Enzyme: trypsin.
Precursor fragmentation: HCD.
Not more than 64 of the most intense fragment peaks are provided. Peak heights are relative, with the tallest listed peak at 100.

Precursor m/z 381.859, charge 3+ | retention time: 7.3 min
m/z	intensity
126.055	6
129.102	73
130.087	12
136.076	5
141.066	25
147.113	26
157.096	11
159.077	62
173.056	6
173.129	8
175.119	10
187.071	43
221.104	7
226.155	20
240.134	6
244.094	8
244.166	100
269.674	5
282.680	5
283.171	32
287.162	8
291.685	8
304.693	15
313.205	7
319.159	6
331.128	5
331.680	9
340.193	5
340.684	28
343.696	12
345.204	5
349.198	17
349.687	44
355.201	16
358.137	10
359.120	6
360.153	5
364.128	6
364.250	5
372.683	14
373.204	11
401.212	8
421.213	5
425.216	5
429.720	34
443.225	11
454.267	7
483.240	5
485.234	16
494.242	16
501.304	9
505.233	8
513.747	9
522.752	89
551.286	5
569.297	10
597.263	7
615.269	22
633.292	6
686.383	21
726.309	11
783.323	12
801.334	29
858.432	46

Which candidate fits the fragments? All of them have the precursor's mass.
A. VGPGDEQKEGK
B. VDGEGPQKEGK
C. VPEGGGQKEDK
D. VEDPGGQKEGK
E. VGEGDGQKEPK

E - VGEGDGQKEPK. Matched b and y ions per candidate: 4 for A, 4 for B, 2 for C, 2 for D and 11 for E.

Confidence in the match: 99%
Annotation: 147.113 y1 | 244.166 y2 | 501.304 y4 | 686.383 y6 | 343.696 y6(2+) | 401.212 y7(2+) | 858.432 y8 | 429.720 y8(2+) | 494.242 y9(2+) | 522.752 y10(2+) | 157.096 b2 | 130.087 y1-NH3 | 226.155 y2-H2O | 355.201 y3-H2O | 485.234 y9-H2O(2+) | 513.747 y10-H2O(2+) | 129.102 a2 | 159.077 GE-CO internal | 173.056 GD internal | 187.071 GE internal | 244.094 GEG internal | 358.137 GDGQ internal | 359.120 GEGD internal | 443.225 GQKE internal